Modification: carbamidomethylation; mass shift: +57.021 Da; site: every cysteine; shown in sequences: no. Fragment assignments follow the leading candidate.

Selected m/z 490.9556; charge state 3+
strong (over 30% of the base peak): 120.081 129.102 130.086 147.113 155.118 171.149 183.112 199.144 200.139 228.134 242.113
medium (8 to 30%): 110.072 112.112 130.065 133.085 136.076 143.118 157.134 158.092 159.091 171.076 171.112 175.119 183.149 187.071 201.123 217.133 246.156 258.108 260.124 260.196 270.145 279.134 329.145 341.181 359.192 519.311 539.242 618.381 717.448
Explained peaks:
129.102 y_1-H2O
130.086 y_1-NH3
147.113 y_1
200.139 a_2
228.134 b_2
242.113 internal STA-H2O
258.108 internal GEA
260.124 internal STA
260.196 y_2
329.145 internal GEAA
359.192 internal VSTA
519.311 y_5
539.242 b_6-NH3
618.381 y_6
717.448 y_7
Interpretation: NLGEAAVVVVSTAIK (90%)
Monoisotopic mass: 1469.8453 Da | Precursor mass error: -0.3 ppm | Observed mass: 1469.845 Da | Order taken from the database: N1-L2, G3-V8, S11-A13

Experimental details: Sample conditions: organism: bioreactor microbial community (Methylocystis, Pseudoxanthomonas, Meiothermus); treatment: methane with selenate as electron acceptor. Digestion: trypsin. For these measurements the instrument was Q Exactive Plus and fragmentation was done by HCD.